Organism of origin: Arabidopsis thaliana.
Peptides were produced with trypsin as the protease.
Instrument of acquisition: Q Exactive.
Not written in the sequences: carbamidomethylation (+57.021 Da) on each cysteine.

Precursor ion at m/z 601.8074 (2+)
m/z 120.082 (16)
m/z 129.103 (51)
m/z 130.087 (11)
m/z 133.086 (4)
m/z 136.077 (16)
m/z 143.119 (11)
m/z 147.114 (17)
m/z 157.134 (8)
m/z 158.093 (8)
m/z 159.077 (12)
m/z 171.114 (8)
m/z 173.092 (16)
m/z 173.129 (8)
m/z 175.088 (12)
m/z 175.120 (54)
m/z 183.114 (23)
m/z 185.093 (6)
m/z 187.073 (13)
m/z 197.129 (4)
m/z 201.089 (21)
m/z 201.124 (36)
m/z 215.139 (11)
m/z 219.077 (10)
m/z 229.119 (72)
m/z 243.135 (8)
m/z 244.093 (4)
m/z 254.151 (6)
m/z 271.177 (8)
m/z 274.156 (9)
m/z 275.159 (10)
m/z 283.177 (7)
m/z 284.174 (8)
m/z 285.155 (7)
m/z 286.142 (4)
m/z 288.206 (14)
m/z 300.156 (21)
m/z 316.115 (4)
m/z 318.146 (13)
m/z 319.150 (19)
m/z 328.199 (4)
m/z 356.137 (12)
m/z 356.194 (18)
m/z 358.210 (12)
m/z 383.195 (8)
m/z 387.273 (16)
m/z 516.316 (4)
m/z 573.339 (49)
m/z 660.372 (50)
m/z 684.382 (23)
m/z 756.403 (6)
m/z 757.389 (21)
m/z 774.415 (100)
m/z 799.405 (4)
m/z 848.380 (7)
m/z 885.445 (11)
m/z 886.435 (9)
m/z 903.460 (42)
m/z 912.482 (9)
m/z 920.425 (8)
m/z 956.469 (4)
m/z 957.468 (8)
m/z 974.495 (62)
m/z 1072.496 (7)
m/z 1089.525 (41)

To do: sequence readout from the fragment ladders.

The 2+ precursor ion, m/z 601.8074, has neutral mass 1201.600 Da.

y ladder as read from the C-terminus, with water plus a proton (19.018) as the base:
y1 175.120: +156.102 = R
y2 288.206: +113.086 = L/I
y3 387.273: +99.067 = V
y4 516.316: +129.043 = E
y5 573.339: +57.023 = G
y6 660.372: +87.033 = S
y7 774.415: +114.043 = N
y8 903.460: +129.045 = E
y9 974.495: +71.035 = A
y10 1089.525: +115.030 = D
Subtracting the last y ion from MH+: 113.08 = L/I

b-ion series, N-terminus onward, starting at 1.007 (a proton):
b2 229.119: +228.112 = a gap that fits D + L/I, or E + V, or M + P (order open)
b3 300.156: +71.037 = A

It matches LDAENSGEVLR, which is 1201.594 Da by calculation. The masses do not tell L from I, so that choice is not read from the ladders.

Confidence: almost certain, 99%
Explained peaks: 158.093 (y(1)-NH3); 159.077 (int. DA-CO); 173.092 (int. AE-CO); 175.120 (y(1)); 187.073 (int. DA); 201.089 (int. AE); 201.124 (a(2)); 229.119 (b(2)); 244.093 (int. EN); 271.177 (y(2)-NH3); 286.142 (int. GEV); 288.206 (y(2)); 300.156 (b(3)); 316.115 (int. DAE); 387.273 (y(3)); 516.316 (y(4)); 573.339 (y(5)); 660.372 (y(6)); 756.403 (y(7)-H2O); 757.389 (y(7)-NH3); 774.415 (y(7)); 885.445 (y(8)-H2O); 886.435 (y(8)-NH3); 903.460 (y(8)); 957.468 (y(9)-NH3); 974.495 (y(9)); 1072.496 (y(10)-NH3); 1089.525 (y(10))